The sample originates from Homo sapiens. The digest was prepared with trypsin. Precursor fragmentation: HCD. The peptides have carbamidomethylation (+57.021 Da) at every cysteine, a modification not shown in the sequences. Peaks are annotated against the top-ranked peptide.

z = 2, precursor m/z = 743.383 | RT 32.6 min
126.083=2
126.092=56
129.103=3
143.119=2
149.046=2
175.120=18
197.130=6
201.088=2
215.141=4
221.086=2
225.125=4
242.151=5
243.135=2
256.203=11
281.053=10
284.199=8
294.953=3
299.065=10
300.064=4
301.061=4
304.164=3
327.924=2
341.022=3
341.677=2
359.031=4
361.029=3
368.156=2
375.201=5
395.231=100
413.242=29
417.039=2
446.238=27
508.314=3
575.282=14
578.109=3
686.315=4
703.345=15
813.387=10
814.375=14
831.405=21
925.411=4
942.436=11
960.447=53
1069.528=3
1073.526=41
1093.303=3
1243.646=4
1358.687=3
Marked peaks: {"y1 +R": 175.120, "y2 +E": 304.164, "y3 +A": 375.201, "y4 +A": 446.238, "y5 +E": 575.282, "y6 +Q": 703.345, "y7 +Q": 831.405, "y8 +E": 960.447, "y9 +L": 1073.526, "y10 +K[Acetyl]": 1243.646, "b2 +EL": 243.135, "b3 +K[Acetyl]": 413.242, "y6-NH3": 686.315, "y7-H2O": 813.387, "y7-NH3": 814.375, "y8-H2O": 942.436, "b2-H2O": 225.125, "b3-H2O": 395.231, "b4-H2O": 508.314, "a2": 215.141, "internal EA": 201.088, "internal LK[Acetyl]-CO": 256.203, "internal LK[Acetyl]": 284.199, "immonium K(ac)-NH3": 126.092, "immonium K(ac)": 143.119}
Suggested sequence: ELK[Acetyl]LEQQEAAER, 98%
Chemical formula: C62H104N18O24 | Theoretical neutral mass: 1484.7471 Da | Protein's organism: Homo sapiens | Order not shown by the fragments: E1-L2